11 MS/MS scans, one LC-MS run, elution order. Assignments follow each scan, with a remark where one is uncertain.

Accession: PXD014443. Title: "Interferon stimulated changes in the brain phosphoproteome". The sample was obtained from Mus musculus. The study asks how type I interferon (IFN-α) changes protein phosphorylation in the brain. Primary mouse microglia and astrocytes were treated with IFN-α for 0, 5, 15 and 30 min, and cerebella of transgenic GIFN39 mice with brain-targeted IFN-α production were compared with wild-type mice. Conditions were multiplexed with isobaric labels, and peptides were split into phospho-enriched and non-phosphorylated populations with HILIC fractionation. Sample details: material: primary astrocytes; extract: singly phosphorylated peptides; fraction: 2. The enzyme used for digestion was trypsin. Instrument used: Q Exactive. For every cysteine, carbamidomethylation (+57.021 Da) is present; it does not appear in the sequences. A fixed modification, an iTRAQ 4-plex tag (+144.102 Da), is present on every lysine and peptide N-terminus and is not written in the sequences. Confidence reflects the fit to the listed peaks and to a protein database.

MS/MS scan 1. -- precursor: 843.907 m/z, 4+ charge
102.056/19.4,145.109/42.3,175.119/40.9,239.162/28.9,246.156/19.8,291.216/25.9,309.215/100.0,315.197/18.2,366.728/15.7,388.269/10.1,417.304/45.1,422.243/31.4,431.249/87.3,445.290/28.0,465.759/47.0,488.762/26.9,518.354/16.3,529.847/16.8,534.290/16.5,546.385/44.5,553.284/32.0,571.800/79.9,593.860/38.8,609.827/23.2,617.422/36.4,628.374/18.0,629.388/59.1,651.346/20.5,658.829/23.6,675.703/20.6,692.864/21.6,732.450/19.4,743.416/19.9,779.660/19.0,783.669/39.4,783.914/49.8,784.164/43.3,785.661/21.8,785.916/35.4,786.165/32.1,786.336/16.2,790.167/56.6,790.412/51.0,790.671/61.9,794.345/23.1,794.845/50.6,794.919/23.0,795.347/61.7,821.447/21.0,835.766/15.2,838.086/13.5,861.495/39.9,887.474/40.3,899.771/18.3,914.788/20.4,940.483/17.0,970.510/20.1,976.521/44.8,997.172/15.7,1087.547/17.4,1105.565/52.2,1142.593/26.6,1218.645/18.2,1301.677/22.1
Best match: KPDGVKES[+79.9663]TESSNTT[+79.9663]IEDEDVKAR as its M+1 isotope
Confidence in the match: 80%
Runners-up: KPDGVKEST[+79.9663]ESSNTT[+79.9663]IEDEDVKAR as its M+1 isotope, probability 10%
Localization is not certain.
Taxon: Mus musculus
Annotated peaks under the best match:
102.056	immonium E
145.109	intact tag
175.119	y1
246.156	y2
309.215	y4^2+
315.197	b3^2+
366.728	y5^2+
417.304	b1
422.243	y6-H2O^2+
431.249	y6^2+
488.762	y7^2+
518.354	y3
553.284	y8^2+
593.860	b7^2+
609.827	y9^2+
617.422	y4
628.374	b8-H3PO4^2+
629.388	b3
651.346	y10-H3PO4^2+
732.450	y5
743.416	b10-H3PO4^2+
861.495	y6
887.474	b13-H3PO4^2+
976.521	y7
1087.547	y8-H2O
1105.565	y8
1218.645	y9
1301.677	y10-H3PO4

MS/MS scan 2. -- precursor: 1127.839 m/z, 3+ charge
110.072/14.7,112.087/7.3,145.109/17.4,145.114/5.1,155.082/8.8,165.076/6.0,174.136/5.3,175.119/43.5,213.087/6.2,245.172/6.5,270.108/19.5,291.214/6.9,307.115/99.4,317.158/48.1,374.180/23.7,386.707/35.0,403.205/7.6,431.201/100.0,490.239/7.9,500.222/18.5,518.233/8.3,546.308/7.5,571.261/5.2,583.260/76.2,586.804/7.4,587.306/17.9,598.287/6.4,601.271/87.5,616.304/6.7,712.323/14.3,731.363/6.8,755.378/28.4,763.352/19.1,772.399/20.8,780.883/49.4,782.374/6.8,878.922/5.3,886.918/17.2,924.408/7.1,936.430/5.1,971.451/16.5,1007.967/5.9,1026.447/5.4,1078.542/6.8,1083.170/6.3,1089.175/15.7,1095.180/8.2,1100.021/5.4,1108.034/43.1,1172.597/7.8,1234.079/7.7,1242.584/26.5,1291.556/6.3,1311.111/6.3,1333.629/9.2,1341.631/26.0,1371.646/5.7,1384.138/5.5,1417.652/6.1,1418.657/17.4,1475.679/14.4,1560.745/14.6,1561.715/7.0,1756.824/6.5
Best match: GDGGST[+79.9663]PTPGDSLQNPDTASEALSEPESQRR as its M+1 isotope
Confidence in the match: 85%
Molecular formula: C130[13C]3H215N41[15N]O59P
Taxon: Mus musculus
Annotated peaks:
112.087	immonium R-NH3
145.109	intact tag
155.082	int PG
174.136	a1
175.119	y1
213.087	int PD
270.108	int PGD
317.158	b2
374.180	b3
386.707	y6^2+
403.205	a4
431.201	b4
490.239	a5
500.222	b5-H2O
518.233	b5
546.308	y4
586.804	y10^2+
587.306	y10^2+ isotope
598.287	int PGDSLQ
601.271	b6-H3PO4
755.378	y6-NH3
772.399	y6
780.883	y14^2+
886.918	y16^2+
971.451	y8-NH3
1007.967	y18^2+
1108.034	y20^2+
1172.597	y10
1234.079	y23-NH3^2+
1242.584	y23^2+
1341.631	y25^2+
1371.646	y12-NH3
1560.745	y14

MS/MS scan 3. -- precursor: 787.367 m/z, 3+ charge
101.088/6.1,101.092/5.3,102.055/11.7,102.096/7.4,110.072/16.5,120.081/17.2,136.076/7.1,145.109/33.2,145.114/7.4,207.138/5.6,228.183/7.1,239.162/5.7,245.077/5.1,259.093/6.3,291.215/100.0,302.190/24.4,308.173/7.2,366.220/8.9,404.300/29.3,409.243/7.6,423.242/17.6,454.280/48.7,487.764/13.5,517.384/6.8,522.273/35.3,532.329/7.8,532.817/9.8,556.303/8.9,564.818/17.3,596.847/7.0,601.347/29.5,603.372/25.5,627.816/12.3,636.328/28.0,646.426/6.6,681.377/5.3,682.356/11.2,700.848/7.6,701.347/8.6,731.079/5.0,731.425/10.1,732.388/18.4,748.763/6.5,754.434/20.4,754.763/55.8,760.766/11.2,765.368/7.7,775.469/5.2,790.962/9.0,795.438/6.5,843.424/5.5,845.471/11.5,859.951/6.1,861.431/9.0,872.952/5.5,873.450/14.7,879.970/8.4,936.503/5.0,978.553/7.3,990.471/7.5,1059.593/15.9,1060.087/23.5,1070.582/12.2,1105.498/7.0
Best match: AKDQNES[+79.9663]LDEEMFYK as its M+1 isotope
Confidence in the match: 99%
Molecular formula: C91[13C]9H156N22[15N]3O36PS
Taxon: Mus musculus
Annotated peaks:
102.055	immonium E
120.081	immonium F
136.076	immonium Y
145.109	intact tag
245.077	int DE
259.093	int EE
291.215	y1
302.190	b3^2+
366.220	b4^2+
423.242	b5^2+
454.280	y2
487.764	b6^2+
522.273	b7-H3PO4^2+
601.347	y3
603.372	b3
636.328	b9-H3PO4^2+
700.848	b10-H3PO4^2+
701.347	b10-H3PO4^2+ isotope
731.425	b4
732.388	y4
765.368	b11-H3PO4^2+
843.424	y5-H2O
845.471	b5
861.431	y5
990.471	y6
1105.498	y7

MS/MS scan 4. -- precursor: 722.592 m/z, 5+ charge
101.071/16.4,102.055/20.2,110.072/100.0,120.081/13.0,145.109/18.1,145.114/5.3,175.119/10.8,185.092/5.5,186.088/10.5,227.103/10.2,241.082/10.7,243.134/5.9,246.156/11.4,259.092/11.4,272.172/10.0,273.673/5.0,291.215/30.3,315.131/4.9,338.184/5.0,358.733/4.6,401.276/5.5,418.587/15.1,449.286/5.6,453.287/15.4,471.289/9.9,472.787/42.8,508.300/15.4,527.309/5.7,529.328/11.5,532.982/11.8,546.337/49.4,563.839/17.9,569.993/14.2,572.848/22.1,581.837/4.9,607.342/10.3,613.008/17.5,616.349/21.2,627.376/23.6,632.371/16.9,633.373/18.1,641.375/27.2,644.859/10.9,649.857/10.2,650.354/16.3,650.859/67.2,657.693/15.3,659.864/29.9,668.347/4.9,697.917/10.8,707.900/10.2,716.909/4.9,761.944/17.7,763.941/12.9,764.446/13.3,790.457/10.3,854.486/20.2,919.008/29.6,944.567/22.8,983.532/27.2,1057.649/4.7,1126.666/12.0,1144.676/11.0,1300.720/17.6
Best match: LKEGLDISHLQGQEELLSS[+79.9663]QEKSPGTK as its M+1 isotope
Confidence in the match: 85%
Runners-up: LKEGLDISHLQGQEELLS[+79.9663]SQEKSPGTK as its M+1 isotope, probability 10%
Localization is not certain.
Molecular formula: C142[13C]12H260N39[15N]4O53P
Taxon: Mus musculus
Annotated peaks under the best match:
101.071	immonium Q
102.055	immonium E
110.072	immonium H
145.109	intact tag
185.092	int SP
186.088	int QG
241.082	int EE-H2O
243.134	int EL
259.092	int EE
273.673	y4^2+
291.215	y1
315.131	int GQE
338.184	int ISH
358.733	b4^2+
449.286	y3
453.287	y6^2+
472.787	b6^2+
508.300	b11^3+
527.309	b12^3+
529.328	b7^2+
546.337	y4
563.839	b8-H2O^2+
569.993	b13^3+
572.848	b8^2+
581.837	y8^2+
613.008	b14^3+
616.349	y5-NH3
632.371	b9-H2O^2+
633.373	y5
641.375	b9^2+
659.864	y10-H3PO4^2+
697.917	b10^2+
761.944	b11^2+
790.457	b12^2+
854.486	b13^2+
919.008	b14^2+
944.567	b6
983.532	b15^2+
1057.649	b7
1126.666	b8-H2O
1144.676	b8

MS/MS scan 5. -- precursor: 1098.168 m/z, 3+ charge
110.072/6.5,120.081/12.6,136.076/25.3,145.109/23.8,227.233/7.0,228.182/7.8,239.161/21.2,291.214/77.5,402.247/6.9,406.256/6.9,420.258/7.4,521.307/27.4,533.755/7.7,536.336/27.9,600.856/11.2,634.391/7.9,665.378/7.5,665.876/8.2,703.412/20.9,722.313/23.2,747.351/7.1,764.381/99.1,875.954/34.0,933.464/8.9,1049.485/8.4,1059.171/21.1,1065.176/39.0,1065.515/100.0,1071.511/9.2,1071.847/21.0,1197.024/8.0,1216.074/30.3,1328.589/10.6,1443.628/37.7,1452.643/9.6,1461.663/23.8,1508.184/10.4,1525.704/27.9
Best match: FRGSGDTSNFDDYEEEEIRVS[+79.9663]ITEK as its M+1 isotope
Confidence in the match: 99%
Molecular formula: C132[13C]6H212N35[15N]2O54P
Taxon: Mus musculus
Annotated peaks:
120.081	immonium F
136.076	immonium Y
145.109	intact tag
291.214	y1
402.247	y2-H2O
420.258	y2
521.307	y3
533.755	b9^2+
536.336	y8-H3PO4^2+
600.856	y9-H3PO4^2+
634.391	y4
665.378	y10-H3PO4^2+
665.876	y10-H3PO4^2+ isotope
703.412	y5-H3PO4
722.313	b12^2+
747.351	b6-NH3
764.381	b6
875.954	y13-H3PO4^2+
933.464	y14-H3PO4^2+
1049.485	b9-NH3
1065.176	precursor-H3PO4^3+
1065.515	precursor-H3PO4^3+ isotope
1328.589	b11
1443.628	b12

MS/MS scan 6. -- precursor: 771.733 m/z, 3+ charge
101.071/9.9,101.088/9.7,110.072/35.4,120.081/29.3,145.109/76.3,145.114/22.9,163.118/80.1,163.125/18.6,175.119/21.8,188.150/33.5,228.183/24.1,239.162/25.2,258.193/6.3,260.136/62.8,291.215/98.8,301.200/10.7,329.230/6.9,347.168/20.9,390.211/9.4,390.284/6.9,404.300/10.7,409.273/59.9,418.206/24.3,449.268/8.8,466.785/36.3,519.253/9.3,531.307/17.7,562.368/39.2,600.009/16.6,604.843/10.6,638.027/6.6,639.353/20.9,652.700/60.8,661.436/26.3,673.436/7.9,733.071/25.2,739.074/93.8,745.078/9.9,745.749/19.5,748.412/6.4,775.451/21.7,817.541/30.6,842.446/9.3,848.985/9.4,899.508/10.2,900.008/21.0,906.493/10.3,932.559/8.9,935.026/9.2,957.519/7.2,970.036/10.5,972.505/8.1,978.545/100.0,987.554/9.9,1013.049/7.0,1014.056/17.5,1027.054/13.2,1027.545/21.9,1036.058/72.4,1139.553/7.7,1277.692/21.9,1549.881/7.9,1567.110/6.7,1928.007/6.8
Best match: NSATFKS[+79.9663]FEDRVGTIK as its M+1 isotope
Confidence in the match: 90%
Molecular formula: C91[13C]9H163N25[15N]3O32P
Taxon: Mus musculus
Annotated peaks:
120.081	immonium F
145.109	intact tag
291.215	y1
404.300	y2
409.273	y6^2+
466.785	y7^2+
531.307	y8^2+
562.368	y4
604.843	y9^2+
639.353	y10-H3PO4^2+
661.436	y5
775.451	y11-H3PO4^2+
817.541	y6
848.985	y12-H3PO4^2+
899.508	y13-H3PO4^2+
900.008	y13-H3PO4^2+ isotope
932.559	y7
935.026	y14-H3PO4^2+
978.545	y15-H3PO4^2+
1277.692	y10-H3PO4
1549.881	y11-H3PO4

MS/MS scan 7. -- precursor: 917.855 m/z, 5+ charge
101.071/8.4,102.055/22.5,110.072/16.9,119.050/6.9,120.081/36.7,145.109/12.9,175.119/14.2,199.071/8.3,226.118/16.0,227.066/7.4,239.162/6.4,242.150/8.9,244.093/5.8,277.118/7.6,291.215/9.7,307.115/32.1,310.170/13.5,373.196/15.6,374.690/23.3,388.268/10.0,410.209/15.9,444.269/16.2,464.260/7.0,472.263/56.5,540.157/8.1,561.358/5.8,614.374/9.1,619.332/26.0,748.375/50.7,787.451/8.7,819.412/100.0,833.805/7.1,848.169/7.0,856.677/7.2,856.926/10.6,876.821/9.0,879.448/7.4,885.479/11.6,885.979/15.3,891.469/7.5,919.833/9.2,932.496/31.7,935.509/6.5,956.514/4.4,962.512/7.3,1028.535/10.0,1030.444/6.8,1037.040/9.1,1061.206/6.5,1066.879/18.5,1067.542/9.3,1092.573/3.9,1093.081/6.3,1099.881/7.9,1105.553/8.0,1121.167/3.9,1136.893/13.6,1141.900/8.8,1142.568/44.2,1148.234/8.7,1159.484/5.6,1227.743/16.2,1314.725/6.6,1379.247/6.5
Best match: GGNVFEALIQDDS[+79.9663]EEEEEEEEN[+0.9840]RVLKPAKPEKNR
Confidence in the match: 65%
Runners-up: GGNVFEALIQDDS[+79.9663]EEEEEEEENRVLKPAKPEKNR as its M+1 isotope, probability 20%
Either deamidation, or the instrument picked a heavier isotope.
Taxon: Mus musculus
Annotated peaks under the best match:
101.071	immonium Q
102.055	immonium E
120.081	immonium F
145.109	intact tag
175.119	y1
242.150	int IQ
244.093	int QD
277.118	int FE
373.196	b3
444.269	a4
472.263	b4
561.358	y3
614.374	y8^2+
619.332	b5
748.375	b6
787.451	y5
819.412	b7
833.805	y17^3+
876.821	y18^3+
919.833	y19^3+
932.496	b8
1099.881	y23^3+
1121.167	y15^2+
1227.743	y8
1314.725	y18^2+
1379.247	y19^2+

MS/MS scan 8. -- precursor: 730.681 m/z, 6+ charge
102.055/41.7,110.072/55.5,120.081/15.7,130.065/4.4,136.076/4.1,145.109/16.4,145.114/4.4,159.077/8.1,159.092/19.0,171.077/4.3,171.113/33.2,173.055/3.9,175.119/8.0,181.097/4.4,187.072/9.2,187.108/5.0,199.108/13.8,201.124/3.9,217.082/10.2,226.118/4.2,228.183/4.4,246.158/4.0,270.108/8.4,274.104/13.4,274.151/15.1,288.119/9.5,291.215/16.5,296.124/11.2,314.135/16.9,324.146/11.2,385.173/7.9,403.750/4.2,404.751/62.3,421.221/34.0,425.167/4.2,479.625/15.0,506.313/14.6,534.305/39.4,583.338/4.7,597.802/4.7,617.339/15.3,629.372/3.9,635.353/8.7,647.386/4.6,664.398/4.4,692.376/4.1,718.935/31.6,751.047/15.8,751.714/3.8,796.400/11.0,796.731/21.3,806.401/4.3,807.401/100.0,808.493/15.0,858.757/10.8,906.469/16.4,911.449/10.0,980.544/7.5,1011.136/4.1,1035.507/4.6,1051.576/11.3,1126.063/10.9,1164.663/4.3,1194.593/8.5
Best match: EFITGDVEPTDAESAWHS[+79.9663]ENEEEDKLAGDMKNK as its M+1 isotope
Confidence in the match: 85%
Runners-up: EFITGDVEPTDAES[+79.9663]AWHSENEEEDKLAGDMKNK as its M+1 isotope, probability 5%; EFITGDVEPT[+79.9663]DAESAWHSENEEEDKLAGDMKNK as its M+1 isotope, probability 5%
Localization is not certain.
Molecular formula: C173[13C]12H286N45[15N]4O69PS
Taxon: Mus musculus
Annotated peaks under the best match:
102.055	immonium E
110.072	immonium H
120.081	immonium F
145.109	intact tag
159.077	int TG
159.092	immonium W
171.113	int PT-CO
173.055	int GD
181.097	int PT-H2O
187.072	int DA
199.108	int PT
217.082	int TD
246.158	a1
270.108	int TDA-H2O
274.104	int TGD
274.151	b1
288.119	int TDA
291.215	y1
296.124	int PTD-H2O
314.135	int PTD
324.146	int WH
385.173	int PTDA
404.751	y4^2+
421.221	b2
479.625	y9^3+
506.313	a3
534.305	b3
617.339	b4-H2O
635.353	b4
692.376	b5
718.935	y9^2+
807.401	b6
808.493	y4
906.469	b7
980.544	y6
1035.507	b8
1051.576	y7
1126.063	y16-H3PO4^2+
1164.663	y8
1194.593	y17-H3PO4^2+

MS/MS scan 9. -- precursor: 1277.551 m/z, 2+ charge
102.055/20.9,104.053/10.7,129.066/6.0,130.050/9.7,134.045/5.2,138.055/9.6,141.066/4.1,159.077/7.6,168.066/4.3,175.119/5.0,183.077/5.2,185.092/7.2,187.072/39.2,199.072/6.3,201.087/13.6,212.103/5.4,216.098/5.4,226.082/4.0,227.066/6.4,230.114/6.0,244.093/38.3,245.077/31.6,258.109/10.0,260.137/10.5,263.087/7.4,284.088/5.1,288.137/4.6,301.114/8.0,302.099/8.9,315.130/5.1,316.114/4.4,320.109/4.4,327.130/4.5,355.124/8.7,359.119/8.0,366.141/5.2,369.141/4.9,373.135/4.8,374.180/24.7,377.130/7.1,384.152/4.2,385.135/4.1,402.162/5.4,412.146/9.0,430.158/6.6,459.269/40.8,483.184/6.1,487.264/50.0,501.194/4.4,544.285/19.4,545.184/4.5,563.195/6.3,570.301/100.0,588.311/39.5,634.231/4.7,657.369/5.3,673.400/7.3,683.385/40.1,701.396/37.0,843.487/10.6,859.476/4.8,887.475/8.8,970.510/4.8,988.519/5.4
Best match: DNLTLWTSDTQGDEAEAGEGGEN[+0.9840]
Confidence in the match: 85%
Molecular formula: C101[13C]3H156N27[15N]O47
Taxon: Mus musculus
Annotated peaks:
102.055	immonium E
129.066	int AG
134.045	y1
159.077	int GE-CO
183.077	int EA-H2O
187.072	int GE
201.087	int EA
212.103	int TQ-H2O
226.082	int GEG-H2O
230.114	int TQ
244.093	int GEG
245.077	y2-H2O
258.109	int EAG
260.137	b1
263.087	y2
288.137	int WT
301.114	int QGD
302.099	y3-H2O
315.130	int AGEG
316.114	int DEA
320.109	y3
359.119	y4-H2O
373.135	int GDEA
374.180	b2
377.130	y4
402.162	int DTQG
430.158	int QGDE
459.269	a3
487.264	b3
545.184	y6-H2O
563.195	y6
570.301	b4-H2O
588.311	b4
634.231	y7
673.400	a5
683.385	b5-H2O
701.396	b5
859.476	a6
887.475	b6
970.510	b7-H2O
988.519	b7

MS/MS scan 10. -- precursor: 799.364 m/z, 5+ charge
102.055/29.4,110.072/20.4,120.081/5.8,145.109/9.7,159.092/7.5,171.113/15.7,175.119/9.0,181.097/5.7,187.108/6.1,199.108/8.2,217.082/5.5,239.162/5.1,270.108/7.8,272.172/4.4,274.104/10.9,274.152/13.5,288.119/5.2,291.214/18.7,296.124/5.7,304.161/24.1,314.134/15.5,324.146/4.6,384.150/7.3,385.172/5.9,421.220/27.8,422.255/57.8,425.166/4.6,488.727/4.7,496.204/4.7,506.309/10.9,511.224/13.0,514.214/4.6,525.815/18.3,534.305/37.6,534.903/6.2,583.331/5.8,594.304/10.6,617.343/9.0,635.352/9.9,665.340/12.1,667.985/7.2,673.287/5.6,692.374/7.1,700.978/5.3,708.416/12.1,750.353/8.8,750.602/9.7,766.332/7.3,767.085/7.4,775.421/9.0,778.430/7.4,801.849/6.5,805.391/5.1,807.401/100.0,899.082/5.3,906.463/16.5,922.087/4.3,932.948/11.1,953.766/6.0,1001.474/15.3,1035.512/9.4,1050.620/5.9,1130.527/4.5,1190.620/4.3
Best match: EFITGDVEPTDAESAWHS[+79.9663]ENEEEDKLAGDMK as its M+1 isotope
Confidence in the match: 95%
Molecular formula: C159[13C]9H256N40[15N]3O65PS
Taxon: Mus musculus
Annotated peaks:
102.055	immonium E
110.072	immonium H
120.081	immonium F
145.109	intact tag
159.092	immonium W
171.113	int PT-CO
181.097	int PT-H2O
199.108	int PT
217.082	int TD
270.108	int TDA-H2O
274.104	int TGD
274.152	b1
288.119	int TDA
291.214	y1
296.124	int PTD-H2O
314.134	int PTD
324.146	int WH
385.172	int PTDA
421.220	b2
422.255	y2
506.309	a3
514.214	int PTDAE
525.815	y7^2+
534.305	b3
583.331	y8^2+
594.304	y4
617.343	b4-H2O
635.352	b4
665.340	y5
692.374	b5
778.430	y6
807.401	b6
906.463	b7
932.948	y14-H3PO4^2+
1001.474	y15-H3PO4^2+
1035.512	b8
1050.620	y7

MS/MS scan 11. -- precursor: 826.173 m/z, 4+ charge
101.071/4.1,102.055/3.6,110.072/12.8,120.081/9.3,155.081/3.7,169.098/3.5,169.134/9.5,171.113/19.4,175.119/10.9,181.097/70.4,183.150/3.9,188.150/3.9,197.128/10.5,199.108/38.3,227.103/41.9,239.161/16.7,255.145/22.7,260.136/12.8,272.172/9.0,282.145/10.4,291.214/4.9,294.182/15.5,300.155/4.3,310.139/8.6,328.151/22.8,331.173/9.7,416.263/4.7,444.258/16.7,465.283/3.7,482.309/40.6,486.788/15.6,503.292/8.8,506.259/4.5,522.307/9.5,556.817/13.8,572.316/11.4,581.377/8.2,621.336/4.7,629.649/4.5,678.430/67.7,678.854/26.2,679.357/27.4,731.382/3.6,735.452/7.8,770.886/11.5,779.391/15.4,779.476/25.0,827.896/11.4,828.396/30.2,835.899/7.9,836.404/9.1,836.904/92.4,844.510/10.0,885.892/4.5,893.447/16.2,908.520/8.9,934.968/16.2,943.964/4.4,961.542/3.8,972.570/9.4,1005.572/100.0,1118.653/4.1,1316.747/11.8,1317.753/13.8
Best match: DAIQKQAS[+79.9663]EDSNDLTPTLPETPVPLPR as its M+1 isotope
Confidence in the match: 99%
Molecular formula: C134[13C]6H231N36[15N]2O51P
Taxon: Mus musculus
Annotated peaks:
101.071	immonium Q
102.055	immonium E
169.134	int PV-CO
171.113	int TP-CO
175.119	y1
181.097	int TP-H2O
197.128	int PV
199.108	int TP
227.103	int PE
255.145	y2-NH3
260.136	b1
272.172	y2
282.145	int TPT-H2O
294.182	int PVP
300.155	int TPT
310.139	int PET-H2O
328.151	int PET
331.173	b2
416.263	a3
444.258	b3
465.283	y4-NH3
482.309	y4
486.788	b6^2+
503.292	y9^2+
522.307	b7^2+
556.817	b8-H3PO4^2+
572.316	b4
581.377	y5
621.336	b9-H3PO4^2+
678.430	y6
678.854	b10-H3PO4^2+
679.357	b10-H3PO4^2+ isotope
779.391	b12-H3PO4^2+
779.476	y7
836.904	b13-H3PO4^2+
844.510	b5
885.892	b13^2+
893.447	b14-H3PO4^2+
908.520	y8
943.964	b15-H3PO4^2+
972.570	b6
1005.572	y9
1118.653	y10
1316.747	y12
1317.753	y12 isotope